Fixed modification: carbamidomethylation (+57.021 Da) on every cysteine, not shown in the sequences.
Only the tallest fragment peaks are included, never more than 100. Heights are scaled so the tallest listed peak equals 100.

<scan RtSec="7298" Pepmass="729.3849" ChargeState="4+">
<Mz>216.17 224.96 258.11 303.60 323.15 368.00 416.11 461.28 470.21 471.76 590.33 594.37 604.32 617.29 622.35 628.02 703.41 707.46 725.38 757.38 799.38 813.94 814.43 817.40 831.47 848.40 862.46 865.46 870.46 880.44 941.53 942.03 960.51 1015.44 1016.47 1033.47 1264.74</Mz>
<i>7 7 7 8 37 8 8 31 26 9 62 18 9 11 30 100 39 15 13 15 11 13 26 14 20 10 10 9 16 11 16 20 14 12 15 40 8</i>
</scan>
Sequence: ANHFFTVTDPRNILLTNEQLESARK
How sure: confident
Mods: none
Chemical formula: C128H204N38O40
Error: +0.3 ppm
Intensity explained: 72%
Bond coverage: 12 of 24
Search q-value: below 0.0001
From protein: Sideroflexin-1 (SFXN1, Q9H9B4)
Taxon: Homo sapiens
Measured neutral mass: 2913.510 Da
Order not fixed by the main ion series: A1-H3, T6-V7, T8-D9, P10-I13, T16-N17, S22-K25
Identified fragments: 258.11 -> internal EQ; 323.15 -> b3; 461.28 -> y4; 470.21 -> b4; 471.76 -> y8-H2O^2+; 590.33 -> y5; 594.37 -> internal PRNIL; 617.29 -> b5; 628.02 -> y16^3+; 703.41 -> y6; 707.46 -> internal PRNILL; 757.38 -> b13^2+; 799.38 -> b7-H2O; 817.40 -> b7; 831.47 -> y7; 870.46 -> b15^2+; 941.53 -> y16^2+; 942.03 -> y16^2+ M+1; 960.51 -> y8; 1033.47 -> b9

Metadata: Species in the dataset: Homo sapiens and Mus musculus. Cleavage enzyme: trypsin. The spectra were recorded on Q Exactive.